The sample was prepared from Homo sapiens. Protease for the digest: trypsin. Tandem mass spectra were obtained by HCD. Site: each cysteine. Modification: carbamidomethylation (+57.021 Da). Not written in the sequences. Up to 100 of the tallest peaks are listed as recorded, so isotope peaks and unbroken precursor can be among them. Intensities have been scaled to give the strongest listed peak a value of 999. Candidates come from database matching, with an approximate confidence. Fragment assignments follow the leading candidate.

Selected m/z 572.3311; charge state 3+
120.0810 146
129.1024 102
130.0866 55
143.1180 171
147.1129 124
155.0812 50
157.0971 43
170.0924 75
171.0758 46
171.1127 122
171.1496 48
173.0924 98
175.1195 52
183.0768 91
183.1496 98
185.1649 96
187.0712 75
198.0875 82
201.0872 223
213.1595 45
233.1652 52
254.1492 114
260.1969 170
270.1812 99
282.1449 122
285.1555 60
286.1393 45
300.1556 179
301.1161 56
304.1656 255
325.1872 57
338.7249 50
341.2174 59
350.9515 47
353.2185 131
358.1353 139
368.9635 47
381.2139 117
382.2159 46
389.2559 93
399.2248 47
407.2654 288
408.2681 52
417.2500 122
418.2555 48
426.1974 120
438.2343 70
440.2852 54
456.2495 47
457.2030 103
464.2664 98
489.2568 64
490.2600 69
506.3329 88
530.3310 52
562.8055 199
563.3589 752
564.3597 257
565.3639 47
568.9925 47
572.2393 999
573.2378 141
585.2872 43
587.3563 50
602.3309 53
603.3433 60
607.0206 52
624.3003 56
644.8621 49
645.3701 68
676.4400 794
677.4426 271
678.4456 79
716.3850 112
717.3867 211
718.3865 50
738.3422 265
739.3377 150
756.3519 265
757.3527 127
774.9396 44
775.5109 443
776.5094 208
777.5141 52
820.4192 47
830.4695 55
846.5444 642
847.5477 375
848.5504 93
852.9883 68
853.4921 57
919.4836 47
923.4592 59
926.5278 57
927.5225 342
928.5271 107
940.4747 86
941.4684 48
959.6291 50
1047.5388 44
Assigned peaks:
- y1+, 147.1129
- y2+, 260.1969
- y3+, 407.2654
- y4+, 506.3329
- y5+, 563.3589
- y6+, 676.4400
- y6++, 338.7249
- y7+, 775.5109
- y8+, 846.5444
- y9+, 959.6291
- b2+, 201.0872
- b3+, 300.1556
- b4+, 399.2248
- b5+, 456.2495
- b6+, 585.2872
- b8+, 756.3519
- b10+, 940.4747
- y1-H2O+, 129.1024
- y1-NH3+, 130.0866
- y3-H2O+, 389.2559
- b2-H2O+, 183.0768
- b3-H2O+, 282.1449
- b4-H2O+, 381.2139
- b5-H2O+, 438.2343
- b8-H2O+, 738.3422
- a2+, 173.0924
- internal AV-CO, 143.1180
- internal VG, 157.0971
- internal AV, 171.1127
- internal VI-CO, 185.1649
- internal GE, 187.0712
- internal VI, 213.1595
- internal AVV, 270.1812
- internal NGL, 285.1555
- internal VGE, 286.1393
- internal GEN, 301.1161
- internal GVF, 304.1656
- internal GLAV, 341.2174
- internal GENG, 358.1353
- internal IGVF, 417.2500
- imm(F), 120.0810
- b4-H2O+ M+1, 382.2159
- y3+ M+1, 408.2681
- internal IGVF M+1, 418.2555
- y5+ M+1, 564.3597
- y5+ M+2, 565.3639
- y6+ M+1, 677.4426
- y6+ M+2, 678.4456
- b8+ M+1, 757.3527
- y7+ M+1, 776.5094
- y7+ M+2, 777.5141
- y8+ M+1, 847.5477
- y8+ M+2, 848.5504
Interpretation: EAVVGENGLAVIGVFLK
Match confidence: 99%
Monoisotopic mass: 1713.9665 Da | Cleavages seen: 14 of 16 | Order not fixed by the main ion series: E1-A2, N7-G8